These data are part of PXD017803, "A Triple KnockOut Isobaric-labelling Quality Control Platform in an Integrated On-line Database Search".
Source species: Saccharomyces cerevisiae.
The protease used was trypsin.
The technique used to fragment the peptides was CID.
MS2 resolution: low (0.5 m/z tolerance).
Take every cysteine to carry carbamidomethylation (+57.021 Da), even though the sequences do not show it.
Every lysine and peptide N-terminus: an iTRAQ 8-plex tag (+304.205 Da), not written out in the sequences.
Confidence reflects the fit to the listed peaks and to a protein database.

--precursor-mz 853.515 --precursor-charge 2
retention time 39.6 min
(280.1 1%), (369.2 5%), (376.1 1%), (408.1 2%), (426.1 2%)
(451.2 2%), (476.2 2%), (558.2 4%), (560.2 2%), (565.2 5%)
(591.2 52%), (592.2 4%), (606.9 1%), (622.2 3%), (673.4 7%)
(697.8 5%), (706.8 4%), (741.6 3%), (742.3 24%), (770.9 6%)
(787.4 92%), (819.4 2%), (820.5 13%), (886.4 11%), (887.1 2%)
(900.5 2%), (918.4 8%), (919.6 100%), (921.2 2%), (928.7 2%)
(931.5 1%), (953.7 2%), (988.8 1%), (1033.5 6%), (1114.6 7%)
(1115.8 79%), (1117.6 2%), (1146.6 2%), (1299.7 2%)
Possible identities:
1. ALAIFVPVPSLAGF (0.99)
Mods: only the fixed ones | Molecular formula: C77[13C]7H132N17[15N]O19 | Backbone bonds with an ion: 7 of 13 | From protein: Small ribosomal subunit protein eS7A (RPS7A, P26786) | Location: 57-70 | Cleavage: one end was not made by the enzyme | Order taken from the database: L2-A3, P7-V8, P9-S10, L11-F14
Annotated peaks: 376.1 (b1), 476.2 (y5-H2O), 560.2 (b3), 591.2 (y6), 592.2 (y6 13C), 673.4 (b4), 787.4 (y8), 820.5 (b5), 886.4 (y9), 919.6 (b6), 1033.5 (y10), 1115.8 (b8), 1146.6 (y11), 1299.7 (b10)